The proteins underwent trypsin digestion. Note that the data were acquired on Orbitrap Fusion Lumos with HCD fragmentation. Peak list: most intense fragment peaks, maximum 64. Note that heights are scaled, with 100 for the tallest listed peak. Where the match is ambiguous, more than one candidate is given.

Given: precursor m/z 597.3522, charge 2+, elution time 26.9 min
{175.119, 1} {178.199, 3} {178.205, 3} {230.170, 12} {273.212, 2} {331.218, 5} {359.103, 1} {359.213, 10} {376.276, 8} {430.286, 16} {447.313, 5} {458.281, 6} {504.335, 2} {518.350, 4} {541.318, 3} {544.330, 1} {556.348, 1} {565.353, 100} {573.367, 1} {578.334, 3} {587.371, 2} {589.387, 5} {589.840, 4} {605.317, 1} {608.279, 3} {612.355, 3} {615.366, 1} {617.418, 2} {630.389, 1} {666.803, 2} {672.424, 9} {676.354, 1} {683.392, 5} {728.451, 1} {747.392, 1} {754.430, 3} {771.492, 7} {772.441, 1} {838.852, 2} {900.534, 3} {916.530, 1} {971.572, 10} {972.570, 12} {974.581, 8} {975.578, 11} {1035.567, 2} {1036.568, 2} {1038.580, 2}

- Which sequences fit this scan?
    (+229.16)-EVM(+15.99)AAAK(+229.16) 99%

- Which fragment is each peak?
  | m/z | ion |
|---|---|
| 565.35 | precursor-CH4SO 2+ |
| 430.29 | a2 |
| 230.17 | intact tag |
| 359.21 | b1 |
| 672.42 | y5-CH4SO |
| 376.28 | y1 |
| 771.49 | y6-CH4SO |
| 458.28 | b2 |
| 589.39 | y4 |
| 331.22 | a1 |
| 683.39 | b5-CH4SO |
| 447.31 | y2 |
| 518.35 | y3 |
| 612.36 | b4-CH4SO |
| 541.32 | b3-CH4SO |
| 754.43 | b6-CH4SO |
| 605.32 | b3 |
| 747.39 | b5 |
| 676.35 | b4 |